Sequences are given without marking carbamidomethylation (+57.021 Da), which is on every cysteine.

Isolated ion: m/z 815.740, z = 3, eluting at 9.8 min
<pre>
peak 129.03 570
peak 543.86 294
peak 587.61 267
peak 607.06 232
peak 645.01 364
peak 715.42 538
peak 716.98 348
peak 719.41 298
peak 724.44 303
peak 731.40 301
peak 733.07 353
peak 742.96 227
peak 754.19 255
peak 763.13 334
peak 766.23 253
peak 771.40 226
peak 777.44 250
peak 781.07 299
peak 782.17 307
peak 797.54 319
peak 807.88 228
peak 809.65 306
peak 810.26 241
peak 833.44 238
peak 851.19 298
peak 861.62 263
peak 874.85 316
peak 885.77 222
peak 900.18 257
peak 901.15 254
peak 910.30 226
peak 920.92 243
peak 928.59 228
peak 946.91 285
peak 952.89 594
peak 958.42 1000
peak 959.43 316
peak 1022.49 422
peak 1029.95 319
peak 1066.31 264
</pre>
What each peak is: {"861.62": "y8", "958.42": "y9", "543.86": "y10(2+)", "900.18": "y17(2+)", "1022.49": "y19(2+)", "763.13": "y21(3+)", "645.01": "b12(2+)", "1066.31": "b20(2+)", "129.03": "y1-18", "809.65": "parent-18(3+)", "959.43": "y9 13C"}
Assignment: SADKEN[+0.9840]GVVEEEAKPSTETKPAK 0.55
Neutral mass: 2444.198 Da

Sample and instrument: The study covers Drosophila melanogaster and Homo sapiens. The sample: strain: S2. Cleaved with trypsin. The spectra were recorded on Orbitrap Fusion. MS2 resolution: low (0.5 m/z tolerance).